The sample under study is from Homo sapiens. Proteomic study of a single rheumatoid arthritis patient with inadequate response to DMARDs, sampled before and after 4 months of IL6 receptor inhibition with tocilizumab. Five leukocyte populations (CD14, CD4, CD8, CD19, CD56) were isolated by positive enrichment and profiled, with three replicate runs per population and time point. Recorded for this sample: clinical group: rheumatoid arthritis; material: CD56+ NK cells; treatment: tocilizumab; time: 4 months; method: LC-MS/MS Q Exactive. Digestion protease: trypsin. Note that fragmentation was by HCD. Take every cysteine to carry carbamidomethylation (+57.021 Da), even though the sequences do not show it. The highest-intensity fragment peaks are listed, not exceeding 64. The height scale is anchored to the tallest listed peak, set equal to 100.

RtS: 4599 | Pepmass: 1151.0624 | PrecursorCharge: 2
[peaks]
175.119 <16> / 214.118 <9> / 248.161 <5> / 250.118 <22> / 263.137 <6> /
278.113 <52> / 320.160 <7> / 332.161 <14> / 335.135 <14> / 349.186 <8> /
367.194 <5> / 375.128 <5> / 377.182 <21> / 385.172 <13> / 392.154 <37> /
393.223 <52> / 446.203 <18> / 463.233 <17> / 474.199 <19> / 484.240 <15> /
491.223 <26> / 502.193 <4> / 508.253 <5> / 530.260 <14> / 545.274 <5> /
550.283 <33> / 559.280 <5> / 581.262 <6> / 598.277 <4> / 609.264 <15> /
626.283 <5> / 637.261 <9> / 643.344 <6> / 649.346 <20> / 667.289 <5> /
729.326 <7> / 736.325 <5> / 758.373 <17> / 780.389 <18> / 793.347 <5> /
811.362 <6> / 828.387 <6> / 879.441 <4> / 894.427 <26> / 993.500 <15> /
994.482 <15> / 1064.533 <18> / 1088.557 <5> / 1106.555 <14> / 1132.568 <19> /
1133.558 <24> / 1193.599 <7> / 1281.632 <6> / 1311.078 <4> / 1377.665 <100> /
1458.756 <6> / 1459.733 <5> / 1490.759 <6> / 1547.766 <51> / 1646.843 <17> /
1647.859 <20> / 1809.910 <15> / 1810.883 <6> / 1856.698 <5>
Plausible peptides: {"NYGGVYVGLPSEAVNMVSSQTK with an M+1 precursor": "fairly high, 90%"}
PTMs: none
Molecular formula: C100H158N26O34S
Calculated monoisotopic mass: 2299.1154 Da
Intensity explained: 65%
Bonds covered: 16 of 21
Protein: Overexpressed in colon carcinoma 1 protein (OCC1, Q8TAD7)
Species: Homo sapiens
Neutral mass: 2300.110 Da (M+1 peak)
Order not fixed by the main ion series: N1-Y2, P10-S11, S18-Q20, T21-K22
Fragment assignments:
mz,ion
214.118,internal-VN
248.161,y2
250.118,a2
263.137,internal-VY
278.113,b2
320.160,internal-GVY
335.135,b3
375.128,b4-NH3
377.182,internal-YGGV
385.172,internal-PSEA
392.154,b4
463.233,a5
474.199,b5-NH3
484.240,internal-PSEAV
491.223,b5
550.283,y5
637.261,b6-NH3
649.346,y6
736.325,b7-NH3
780.389,y7
793.347,b8-NH3
894.427,y8
993.500,y9
1064.533,y10
1193.599,y11
1377.665,y13
1490.759,y14
1547.766,y15
1646.843,y16
1647.859,y16 isotope
1809.910,y17